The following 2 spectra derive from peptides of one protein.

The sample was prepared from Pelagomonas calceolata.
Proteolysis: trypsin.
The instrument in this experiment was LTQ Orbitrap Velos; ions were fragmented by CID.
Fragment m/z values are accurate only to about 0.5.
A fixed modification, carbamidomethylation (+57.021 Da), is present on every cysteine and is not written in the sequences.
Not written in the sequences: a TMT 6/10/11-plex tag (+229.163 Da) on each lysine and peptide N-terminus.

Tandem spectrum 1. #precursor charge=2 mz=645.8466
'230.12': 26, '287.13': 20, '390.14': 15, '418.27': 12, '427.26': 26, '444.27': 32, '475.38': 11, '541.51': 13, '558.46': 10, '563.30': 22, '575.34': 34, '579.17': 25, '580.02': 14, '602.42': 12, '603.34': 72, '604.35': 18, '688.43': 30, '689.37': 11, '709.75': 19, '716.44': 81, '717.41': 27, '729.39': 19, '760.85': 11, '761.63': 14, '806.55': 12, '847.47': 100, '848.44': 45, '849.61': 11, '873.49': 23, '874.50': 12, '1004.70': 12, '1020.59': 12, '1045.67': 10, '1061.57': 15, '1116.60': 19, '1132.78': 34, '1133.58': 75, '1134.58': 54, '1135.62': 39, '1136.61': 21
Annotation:
* 287.13 = b1
* 390.14 = a2
* 418.27 = b2
* 427.26 = y4-NH3
* 444.27 = y4
* 475.38 = b3
* 575.34 = y5
* 603.34 = b4
* 604.35 = b4 isotope
* 688.43 = y6
* 689.37 = y6 isotope
* 716.44 = b5
* 717.41 = b5 isotope
* 847.47 = b6
* 848.44 = b6 isotope
* 873.49 = y8
* 874.50 = y8 isotope
* 1045.67 = b8
* 1116.60 = b9
Possible peptides: {"GMGQIMPTAR": 0.99}

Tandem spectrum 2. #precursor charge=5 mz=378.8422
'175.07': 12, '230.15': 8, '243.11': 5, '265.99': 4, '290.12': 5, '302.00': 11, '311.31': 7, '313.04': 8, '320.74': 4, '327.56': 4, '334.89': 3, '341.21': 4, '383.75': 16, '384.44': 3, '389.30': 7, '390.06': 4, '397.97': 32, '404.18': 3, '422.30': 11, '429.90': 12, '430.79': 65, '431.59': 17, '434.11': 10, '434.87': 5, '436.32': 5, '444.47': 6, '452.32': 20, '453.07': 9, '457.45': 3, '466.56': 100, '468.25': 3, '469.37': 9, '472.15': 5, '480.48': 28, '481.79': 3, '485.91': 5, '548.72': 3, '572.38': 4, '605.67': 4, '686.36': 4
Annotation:
* 175.07 = y1
* 290.12 = y2
* 389.30 = y3
* 397.97 = b5++
* 430.79 = y5++
* 466.56 = b6++
* 468.25 = b2-NH3
* 469.37 = y10+++
* 480.48 = y6++
Possible peptides: {"VRPVLHVNKVDR": 0.99}

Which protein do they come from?
Tr-type G domain-containing protein (PECAL_5P09360, A0A8J2X5M9).

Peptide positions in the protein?
VRPVLHVNKVDR (181-192), GMGQIMPTAR (730-739).

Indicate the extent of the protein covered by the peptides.
The peptides include 22 of the 871 residues of the protein (3%).